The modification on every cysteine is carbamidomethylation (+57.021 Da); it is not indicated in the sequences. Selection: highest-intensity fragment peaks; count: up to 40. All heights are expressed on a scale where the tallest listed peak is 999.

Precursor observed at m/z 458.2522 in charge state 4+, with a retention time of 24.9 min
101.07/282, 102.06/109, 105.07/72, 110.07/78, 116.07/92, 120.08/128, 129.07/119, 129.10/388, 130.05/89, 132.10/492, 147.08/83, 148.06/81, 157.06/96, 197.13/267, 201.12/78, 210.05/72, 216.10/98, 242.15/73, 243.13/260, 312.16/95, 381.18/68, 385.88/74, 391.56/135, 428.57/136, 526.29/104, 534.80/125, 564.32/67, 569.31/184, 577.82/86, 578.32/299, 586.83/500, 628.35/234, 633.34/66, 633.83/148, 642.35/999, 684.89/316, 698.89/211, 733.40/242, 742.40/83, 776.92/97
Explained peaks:
imm(Q): 101.07
imm(E): 102.06
y1: 132.10
internal-LS: 201.12
internal-SQ: 216.10
y2-H2O: 242.15
y2-NH3: 243.13
b10+++: 385.88
b11+++: 428.57
b9-NH3++: 526.29
b9++: 534.80
b10-H2O++: 569.31
b10++: 578.32
b11-H2O++: 633.34
b11-NH3++: 633.83
b11++: 642.35
b12++: 698.89
b13-H2O++: 733.40
b13++: 742.40
b14-H2O++: 776.92
Leading candidate: KRAALERENSQLSSQL
Confidence: strong
Alternative assignments: none close
Modified residues: none | Monoisotopic mass: 1828.9755 Da | Mass error: +2.3 ppm | Intensity explained: 58% | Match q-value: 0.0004 | Source protein: Uncharacterized protein (BOX15_Mlig010720g2, A0A267EM05) | Protein positions: 437-452 | Observed mass: 1828.980 Da | Stretches of unproven order: K1-N9, S14-Q15

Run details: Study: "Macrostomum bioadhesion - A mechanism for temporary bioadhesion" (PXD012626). The origin of the sample is Macrostomum lignano. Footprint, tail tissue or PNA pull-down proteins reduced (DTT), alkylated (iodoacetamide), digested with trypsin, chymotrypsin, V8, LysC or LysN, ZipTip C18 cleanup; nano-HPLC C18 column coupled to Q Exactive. Sample details: strain: DV1; material: tail tissue; extract: deglycosylated. Peptides were generated by digestion with Lys-N. Instrument and fragmentation method: Q Exactive, HCD.